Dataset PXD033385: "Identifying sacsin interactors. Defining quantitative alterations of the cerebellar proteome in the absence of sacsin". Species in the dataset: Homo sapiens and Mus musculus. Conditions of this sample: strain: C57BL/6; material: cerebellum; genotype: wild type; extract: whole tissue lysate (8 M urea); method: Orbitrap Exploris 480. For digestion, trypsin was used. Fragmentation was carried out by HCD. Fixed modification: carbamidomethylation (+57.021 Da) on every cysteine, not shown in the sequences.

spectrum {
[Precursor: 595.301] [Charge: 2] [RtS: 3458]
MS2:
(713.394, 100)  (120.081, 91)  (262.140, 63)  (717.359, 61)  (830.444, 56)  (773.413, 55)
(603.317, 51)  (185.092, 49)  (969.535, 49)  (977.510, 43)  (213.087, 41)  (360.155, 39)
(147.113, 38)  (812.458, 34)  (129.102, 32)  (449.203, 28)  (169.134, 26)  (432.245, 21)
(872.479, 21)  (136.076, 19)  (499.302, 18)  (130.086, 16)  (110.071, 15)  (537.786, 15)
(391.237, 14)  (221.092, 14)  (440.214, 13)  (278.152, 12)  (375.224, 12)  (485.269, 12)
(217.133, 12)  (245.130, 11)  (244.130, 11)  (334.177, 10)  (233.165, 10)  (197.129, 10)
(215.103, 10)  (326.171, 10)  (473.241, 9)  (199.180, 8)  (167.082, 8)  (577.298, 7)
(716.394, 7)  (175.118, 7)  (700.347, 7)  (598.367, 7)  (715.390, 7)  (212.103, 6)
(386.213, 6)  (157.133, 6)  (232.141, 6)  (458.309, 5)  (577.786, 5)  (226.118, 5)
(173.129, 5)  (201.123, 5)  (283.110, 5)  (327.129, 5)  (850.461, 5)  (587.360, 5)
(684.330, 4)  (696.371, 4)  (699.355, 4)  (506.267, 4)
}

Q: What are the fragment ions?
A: {"y1 +K": 147.11, "y2 +M": 278.15, "y3 +L": 391.24, "y4 +D": 506.27, "y5 +P": 603.32, "y6 +N": 717.36, "y7 +L": 830.44, "y8 +F": 977.51, "y9^2 +P": 537.79, "b2 +DP": 213.09, "b3 +F": 360.16, "b4 +L": 473.24, "b6 +NP": 684.33, "y1-18": 129.10, "y1-17": 130.09, "y6-18": 699.36, "a2": 185.09, "int NP": 212.10, "int PF-28": 217.13, "int PF": 245.13, "int PDL": 326.17, "int NPD": 327.13, "int LNPD": 440.21, "imm F": 120.08}

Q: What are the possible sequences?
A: DPFLNPDLMK
Reliability: almost certain, 99%
Probably co-isolated: RTGAIVDVPVGEELLGR (3+, m/z 594.34): y1 175.12, y2 232.14, b4 386.21, y4 458.31, b5 499.30, b6 598.37, b7 713.39, y6 716.39, y7 773.41, b8 812.46, y8 872.48, y9 969.54